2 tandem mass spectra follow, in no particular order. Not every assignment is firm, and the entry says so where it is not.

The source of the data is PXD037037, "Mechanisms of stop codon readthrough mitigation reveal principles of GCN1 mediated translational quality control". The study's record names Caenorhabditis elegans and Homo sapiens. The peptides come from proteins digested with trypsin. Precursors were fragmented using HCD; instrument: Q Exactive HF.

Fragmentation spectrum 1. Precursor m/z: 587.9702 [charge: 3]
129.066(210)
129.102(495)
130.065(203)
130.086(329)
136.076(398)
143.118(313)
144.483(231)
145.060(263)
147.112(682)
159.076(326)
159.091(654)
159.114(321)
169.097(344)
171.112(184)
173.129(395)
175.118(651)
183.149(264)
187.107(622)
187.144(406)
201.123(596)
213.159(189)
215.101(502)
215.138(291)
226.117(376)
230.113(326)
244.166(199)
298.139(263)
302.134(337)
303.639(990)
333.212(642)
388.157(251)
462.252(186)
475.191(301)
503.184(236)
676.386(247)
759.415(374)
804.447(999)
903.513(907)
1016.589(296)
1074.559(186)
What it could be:
  GSVDSNWIVGATLEK[Carboxymethyl]K, 0.75
Neutral mass: 1760.889 Da
Annotated peaks:
129.102  y1-H2O
130.086  y1-NH3
145.060  b2
147.112  y1
159.091  immonium W
226.117  b3-H2O
230.113  int. GAT
302.134  int. SVD
333.212  y2
462.252  y3
503.184  int. DSNW
676.386  y5
804.447  y7
903.513  y8
1016.589  y9

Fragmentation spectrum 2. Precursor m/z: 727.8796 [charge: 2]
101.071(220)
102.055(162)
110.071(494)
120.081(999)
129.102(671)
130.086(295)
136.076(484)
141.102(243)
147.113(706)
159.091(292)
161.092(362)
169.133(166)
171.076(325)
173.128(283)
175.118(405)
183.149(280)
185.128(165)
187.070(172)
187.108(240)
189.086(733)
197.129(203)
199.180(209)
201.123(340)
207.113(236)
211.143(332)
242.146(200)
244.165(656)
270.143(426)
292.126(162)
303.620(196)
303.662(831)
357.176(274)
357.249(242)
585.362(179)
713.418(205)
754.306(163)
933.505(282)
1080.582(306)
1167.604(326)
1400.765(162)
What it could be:
  TSVSFGYQLDLPK, 0.99
PTMs: none
Elemental formula: C67H103N15O21
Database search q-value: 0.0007
Protein match: Mitochondrial import receptor subunit TOM40 homolog (TOMM40, O96008)
Taxon: Homo sapiens
Neutral mass: 1453.745 Da
Order taken from the database: T1-S2, G6-Y7, L9-D10
Annotated peaks:
101.071  immonium Q
120.081  immonium F
129.102  y1-H2O
130.086  y1-NH3
136.076  immonium Y
147.113  y1
161.092  a2
171.076  b2-H2O
183.149  int. LP-CO
187.108  int. SV
189.086  b2
211.143  int. LP
244.165  y2
270.143  b3-H2O
292.126  int. YQ
357.176  b4-H2O
357.249  y3
585.362  y5
713.418  y6
933.505  y8
1080.582  y9
1167.604  y10